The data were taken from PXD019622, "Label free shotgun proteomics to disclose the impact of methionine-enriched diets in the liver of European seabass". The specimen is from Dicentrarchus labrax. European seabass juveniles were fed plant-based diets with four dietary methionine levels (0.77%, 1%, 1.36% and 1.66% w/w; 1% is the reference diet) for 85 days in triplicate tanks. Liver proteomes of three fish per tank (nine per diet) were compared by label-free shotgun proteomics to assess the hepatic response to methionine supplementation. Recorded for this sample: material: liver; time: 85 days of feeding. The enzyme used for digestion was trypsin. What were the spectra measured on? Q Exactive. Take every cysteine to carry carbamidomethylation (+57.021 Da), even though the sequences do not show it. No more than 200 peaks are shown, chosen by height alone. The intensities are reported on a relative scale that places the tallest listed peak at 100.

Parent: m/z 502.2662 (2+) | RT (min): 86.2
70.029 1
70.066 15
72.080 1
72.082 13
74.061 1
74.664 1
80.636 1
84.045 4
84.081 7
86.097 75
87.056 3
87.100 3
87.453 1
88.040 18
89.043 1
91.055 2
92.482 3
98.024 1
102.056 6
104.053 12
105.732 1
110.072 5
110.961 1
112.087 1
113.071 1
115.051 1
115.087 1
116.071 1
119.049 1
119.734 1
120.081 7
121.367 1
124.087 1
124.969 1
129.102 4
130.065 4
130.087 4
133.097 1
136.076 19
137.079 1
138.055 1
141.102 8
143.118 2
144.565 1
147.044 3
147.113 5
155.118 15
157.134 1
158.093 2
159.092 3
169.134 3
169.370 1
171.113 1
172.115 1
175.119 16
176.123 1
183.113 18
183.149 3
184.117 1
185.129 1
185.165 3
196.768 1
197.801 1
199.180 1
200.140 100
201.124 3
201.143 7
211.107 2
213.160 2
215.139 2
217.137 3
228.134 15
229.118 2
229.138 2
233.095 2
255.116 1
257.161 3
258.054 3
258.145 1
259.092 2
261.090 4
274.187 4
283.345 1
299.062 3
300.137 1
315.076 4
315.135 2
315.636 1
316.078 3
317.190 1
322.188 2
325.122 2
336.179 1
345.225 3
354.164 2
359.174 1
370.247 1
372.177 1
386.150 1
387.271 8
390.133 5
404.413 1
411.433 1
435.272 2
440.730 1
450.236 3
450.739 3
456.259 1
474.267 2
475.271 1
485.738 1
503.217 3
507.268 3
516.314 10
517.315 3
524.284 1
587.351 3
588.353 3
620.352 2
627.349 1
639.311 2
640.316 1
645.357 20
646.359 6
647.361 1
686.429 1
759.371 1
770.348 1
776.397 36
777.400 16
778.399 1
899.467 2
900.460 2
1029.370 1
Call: NIMEELVR, probability 99%
PTMs: none; Formula: C42H74N12O14S; Calculated monoisotopic mass: 1002.5168 Da; Precursor error: +1.0 ppm; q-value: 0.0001; Species: Dicentrarchus labrax; Neutral mass: 1002.518 Da
Fragment assignments: 72.082 [immonium V] | 84.045 [immonium E-H2O] | 86.097 [immonium L/I] | 87.056 [a1] | 87.100 [immonium L/I isotope] | 102.056 [immonium E] | 104.053 [immonium M] | 112.087 [immonium R-NH3] | 158.093 [y1-NH3] | 175.119 [y1] | 176.123 [y1 isotope] | 185.165 [internal LV-CO] | 200.140 [a2] | 201.143 [a2 isotope] | 211.107 [b2-NH3] | 213.160 [internal LV] | 228.134 [b2] | 229.138 [b2 isotope] | 233.095 [internal ME-CO] | 257.161 [y2-NH3] | 259.092 [internal EE] | 261.090 [internal ME] | 274.187 [y2] | 354.164 [internal EEL-H2O] | 359.174 [b3] | 370.247 [y3-NH3] | 372.177 [internal EEL] | 387.271 [y3] | 390.133 [internal MEE] | 503.217 [internal IMEE] | 516.314 [y4] | 517.315 [y4 isotope] | 627.349 [y5-H2O] | 645.357 [y5] | 646.359 [y5 isotope] | 647.361 [y5 2nd isotope] | 759.371 [y6-NH3] | 776.397 [y6] | 777.400 [y6 isotope] | 778.399 [y6 2nd isotope]